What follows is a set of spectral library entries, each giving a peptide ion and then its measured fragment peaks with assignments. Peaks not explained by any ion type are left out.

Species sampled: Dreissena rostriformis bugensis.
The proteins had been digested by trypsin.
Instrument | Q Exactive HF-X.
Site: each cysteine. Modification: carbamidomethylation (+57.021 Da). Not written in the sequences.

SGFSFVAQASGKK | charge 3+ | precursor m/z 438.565
101.07;12% immonium Q
117.07;9% a2
120.08;100% immonium F
129.10;75% y1-H2O
130.09;13% y1-NH3
145.06;11% b2
147.11;30% y1
292.13;10% b3
419.26;14% y4
490.30;14% y5
601.32;11% y6-NH3
618.35;11% y6
689.39;36% y7
788.46;16% y8
Confidence: 0.99